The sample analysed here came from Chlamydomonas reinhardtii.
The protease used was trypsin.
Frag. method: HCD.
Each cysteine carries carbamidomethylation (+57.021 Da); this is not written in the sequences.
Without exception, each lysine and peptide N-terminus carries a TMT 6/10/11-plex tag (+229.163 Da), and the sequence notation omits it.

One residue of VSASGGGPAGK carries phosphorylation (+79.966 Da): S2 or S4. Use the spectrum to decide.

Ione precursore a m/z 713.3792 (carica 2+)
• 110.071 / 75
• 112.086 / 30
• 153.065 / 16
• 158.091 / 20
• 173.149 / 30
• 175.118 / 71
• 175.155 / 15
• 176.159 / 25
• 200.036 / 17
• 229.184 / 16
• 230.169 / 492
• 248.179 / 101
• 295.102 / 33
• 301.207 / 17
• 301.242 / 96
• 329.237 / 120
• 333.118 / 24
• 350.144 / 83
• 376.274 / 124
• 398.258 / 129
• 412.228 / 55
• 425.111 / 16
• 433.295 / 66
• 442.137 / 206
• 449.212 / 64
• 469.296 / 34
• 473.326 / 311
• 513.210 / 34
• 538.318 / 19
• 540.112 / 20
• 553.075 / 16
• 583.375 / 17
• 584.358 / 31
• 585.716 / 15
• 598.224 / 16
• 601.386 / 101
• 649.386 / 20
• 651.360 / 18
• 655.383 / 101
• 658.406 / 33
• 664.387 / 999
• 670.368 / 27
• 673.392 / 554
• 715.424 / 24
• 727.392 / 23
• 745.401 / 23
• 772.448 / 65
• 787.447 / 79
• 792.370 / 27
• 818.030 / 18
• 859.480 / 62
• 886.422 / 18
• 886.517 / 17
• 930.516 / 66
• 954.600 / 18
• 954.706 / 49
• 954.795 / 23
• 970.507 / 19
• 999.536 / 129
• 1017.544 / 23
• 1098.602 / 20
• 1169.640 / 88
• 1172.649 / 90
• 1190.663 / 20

S2, not S4, is consistent with y8 at 859.480 and y9 at 930.516. The peptide is VS(ph)ASGGGPAGK, with the modification on S2.

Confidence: almost certain, 99%
Fragment ions: 230.169 intact tag; 301.242 a1; 329.237 b1; 376.274 y1; 398.258 b2-H3PO4; 433.295 y2; 469.296 b3-H3PO4; 583.375 y4-H2O; 584.358 y4-NH3; 601.386 y4; 658.406 y5; 664.387 precursor-H3PO4++; 670.368 b6-H3PO4; 715.424 y6; 727.392 b7-H3PO4; 772.448 y7; 859.480 y8; 930.516 y9; 999.536 y10-H3PO4